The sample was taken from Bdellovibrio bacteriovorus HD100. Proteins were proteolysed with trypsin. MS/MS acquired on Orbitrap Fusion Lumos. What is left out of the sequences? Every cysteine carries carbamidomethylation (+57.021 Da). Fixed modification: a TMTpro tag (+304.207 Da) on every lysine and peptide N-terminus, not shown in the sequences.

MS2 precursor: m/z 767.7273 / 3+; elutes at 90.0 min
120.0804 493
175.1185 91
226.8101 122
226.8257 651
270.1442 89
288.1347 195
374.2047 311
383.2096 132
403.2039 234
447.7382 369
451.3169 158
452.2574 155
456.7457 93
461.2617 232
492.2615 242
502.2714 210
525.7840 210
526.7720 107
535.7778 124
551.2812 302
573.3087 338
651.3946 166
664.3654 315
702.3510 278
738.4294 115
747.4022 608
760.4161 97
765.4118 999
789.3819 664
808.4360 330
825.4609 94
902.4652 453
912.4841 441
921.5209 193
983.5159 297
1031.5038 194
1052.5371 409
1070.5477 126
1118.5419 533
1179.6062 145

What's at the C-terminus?
Arginine, i.e. R.

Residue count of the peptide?
Length: 18 residues.

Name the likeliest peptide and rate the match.
MDLTFASLSEISEAVNNR
Assignment confidence: 99%
Close rivals: -

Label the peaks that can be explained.
F immonium 120.0804; y1 175.1185; y3 403.2039; y4 502.2714; b2 551.2812; y5 573.3087; b3 664.3654; y6 702.3510; b4-H2O 747.4022; b4 765.4118; y7 789.3819; y8 902.4652; b5 912.4841; b6 983.5159; y9 1031.5038; b7-H2O 1052.5371; b7 1070.5477; y10 1118.5419

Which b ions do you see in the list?
b2, b3, b4, b5, b6 and b7.

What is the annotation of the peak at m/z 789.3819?
What appears at m/z 789.3819 is y7, namely the last 7 residues (SEAVNNR), charge 1+.

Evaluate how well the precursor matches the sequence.
Calculated m/z 767.7287 implies an error of -1.8 ppm.